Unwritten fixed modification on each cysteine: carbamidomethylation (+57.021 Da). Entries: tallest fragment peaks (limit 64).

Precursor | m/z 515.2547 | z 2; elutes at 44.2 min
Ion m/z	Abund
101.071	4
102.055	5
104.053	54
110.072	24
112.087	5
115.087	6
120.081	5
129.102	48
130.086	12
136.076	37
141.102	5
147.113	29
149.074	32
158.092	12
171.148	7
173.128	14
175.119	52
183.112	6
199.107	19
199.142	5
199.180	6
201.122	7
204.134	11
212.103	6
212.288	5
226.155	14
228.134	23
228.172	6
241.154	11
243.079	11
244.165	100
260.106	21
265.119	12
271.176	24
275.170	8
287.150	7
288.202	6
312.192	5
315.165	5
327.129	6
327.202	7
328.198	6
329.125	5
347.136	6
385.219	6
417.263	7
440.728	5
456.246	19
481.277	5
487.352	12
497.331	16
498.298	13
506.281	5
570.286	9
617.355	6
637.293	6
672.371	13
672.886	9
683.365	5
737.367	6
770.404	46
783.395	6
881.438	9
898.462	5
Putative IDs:
- MQSLNPDPK | secure
Precursor error: -1.2 ppm
Share of listed intensity explained: 46%
Backbone bonds with an ion: 7 of 8
Observed mass: 1028.495 Da
Order not fixed by the main ion series: P6-D7
Peak annotations: {"y2": 244.165, "imm M": 104.053, "y1-H2O": 129.102, "y7": 770.404, "y1": 147.113, "b2": 260.106, "y4": 456.246, "y2-H2O": 226.155, "y1-NH3": 130.086, "b2-NH3": 243.079, "y8-NH3": 881.438, "y5": 570.286, "b3": 347.136, "int(NPD)": 327.129, "y6": 683.365, "int(SLN)": 315.165, "y8": 898.462, "y8-H2O^2": 440.728, "b3-H2O": 329.125, "imm Q": 101.071}

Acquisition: The sample was obtained from Mus musculus. Proteins were proteolysed with trypsin.